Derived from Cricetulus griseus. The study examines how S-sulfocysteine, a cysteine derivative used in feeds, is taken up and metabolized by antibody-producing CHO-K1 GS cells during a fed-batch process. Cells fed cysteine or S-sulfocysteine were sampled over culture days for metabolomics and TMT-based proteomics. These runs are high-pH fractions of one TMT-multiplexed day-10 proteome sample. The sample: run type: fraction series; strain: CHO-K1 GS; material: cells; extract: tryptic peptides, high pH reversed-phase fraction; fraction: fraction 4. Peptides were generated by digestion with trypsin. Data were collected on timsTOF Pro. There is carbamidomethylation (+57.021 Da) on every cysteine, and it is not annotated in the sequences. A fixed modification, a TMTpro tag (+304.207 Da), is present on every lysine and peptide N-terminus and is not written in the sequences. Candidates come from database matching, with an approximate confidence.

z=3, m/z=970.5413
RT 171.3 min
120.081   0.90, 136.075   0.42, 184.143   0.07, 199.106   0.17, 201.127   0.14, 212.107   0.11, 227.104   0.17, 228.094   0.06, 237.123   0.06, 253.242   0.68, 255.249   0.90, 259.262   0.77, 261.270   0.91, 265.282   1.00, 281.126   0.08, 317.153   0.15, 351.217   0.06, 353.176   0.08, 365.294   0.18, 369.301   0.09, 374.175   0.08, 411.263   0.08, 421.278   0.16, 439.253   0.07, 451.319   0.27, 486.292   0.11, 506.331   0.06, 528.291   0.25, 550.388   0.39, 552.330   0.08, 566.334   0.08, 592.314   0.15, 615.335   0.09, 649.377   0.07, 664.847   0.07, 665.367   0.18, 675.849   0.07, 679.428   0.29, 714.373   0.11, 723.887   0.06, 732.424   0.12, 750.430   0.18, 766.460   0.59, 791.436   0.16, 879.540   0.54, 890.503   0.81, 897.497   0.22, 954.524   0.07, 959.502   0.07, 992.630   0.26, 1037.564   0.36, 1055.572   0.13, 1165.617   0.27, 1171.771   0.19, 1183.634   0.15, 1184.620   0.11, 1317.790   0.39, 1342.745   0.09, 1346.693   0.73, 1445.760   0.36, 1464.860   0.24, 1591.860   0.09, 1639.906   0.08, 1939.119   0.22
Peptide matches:
1. SLSGTFGTQYVFPEVLLSEVK	99%
Chemical formula: C123[13C]14H215N25[15N]4O39
Precursor error: -2.1 ppm
Matched intensity: 46%
Cleavages seen: 15 of 20
Protein's organism: Cricetulus griseus
Stretches of unproven order: S1-G4, P13-V15
Marked peaks:
m/z 120.08: immonium F
m/z 1346.69: b10
m/z 766.46: y4
m/z 879.54: y5
m/z 136.08: immonium Y
m/z 1317.79: y9
m/z 550.39: y2
m/z 1037.56: b8-H2O
m/z 1445.76: b11
m/z 679.43: y3
m/z 1165.62: b9-H2O
m/z 451.32: y1
m/z 992.63: y6
m/z 1464.86: y10
m/z 897.50: b6
m/z 750.43: b5
m/z 199.11: internal PE-CO
m/z 227.10: internal PE
m/z 1183.63: b9
m/z 1055.57: b8
m/z 732.42: b5-H2O
m/z 954.52: b7
m/z 439.25: internal PEVL
m/z 649.38: b4